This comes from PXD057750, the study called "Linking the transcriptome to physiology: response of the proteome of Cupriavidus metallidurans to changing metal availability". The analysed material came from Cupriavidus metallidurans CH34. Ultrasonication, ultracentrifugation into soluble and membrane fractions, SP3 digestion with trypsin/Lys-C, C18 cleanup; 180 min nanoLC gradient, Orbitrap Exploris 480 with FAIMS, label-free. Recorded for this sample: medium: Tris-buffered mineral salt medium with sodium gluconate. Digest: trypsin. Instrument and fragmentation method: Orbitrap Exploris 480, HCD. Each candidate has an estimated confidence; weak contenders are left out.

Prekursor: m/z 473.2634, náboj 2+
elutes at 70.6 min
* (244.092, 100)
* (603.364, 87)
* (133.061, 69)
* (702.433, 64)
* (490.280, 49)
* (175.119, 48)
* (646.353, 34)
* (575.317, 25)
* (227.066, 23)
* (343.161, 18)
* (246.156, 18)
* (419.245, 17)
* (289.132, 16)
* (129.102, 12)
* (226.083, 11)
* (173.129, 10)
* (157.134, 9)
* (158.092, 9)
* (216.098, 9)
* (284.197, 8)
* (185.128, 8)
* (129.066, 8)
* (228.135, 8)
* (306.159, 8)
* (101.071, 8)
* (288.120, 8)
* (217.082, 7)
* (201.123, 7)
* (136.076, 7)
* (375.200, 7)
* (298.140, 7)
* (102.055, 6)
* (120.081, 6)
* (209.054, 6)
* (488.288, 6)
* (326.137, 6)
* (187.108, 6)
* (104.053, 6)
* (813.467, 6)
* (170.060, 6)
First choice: DQVLAIMR
How sure: almost certain
Next best: nothing close
Elemental formula: C40H72N12O12S | Protein match: Dephospho-CoA kinase (coaE, Q1LIP3) | Protein positions: 154-161 | Precursor neutral mass: 944.512 Da
Peak identities:
244.092	b2
603.364	y5
702.433	y6
490.280	y4
175.119	y1
227.066	b2-NH3
343.161	b3
419.245	y3
289.132	y2-NH3
226.083	b2-H2O
157.134	internal LA-CO
158.092	y1-NH3
216.098	a2
284.197	internal VLA
185.128	internal LA
228.135	internal QV
306.159	y2
101.071	Q immonium
326.137	b3-NH3
104.053	M immonium
813.467	y7-NH3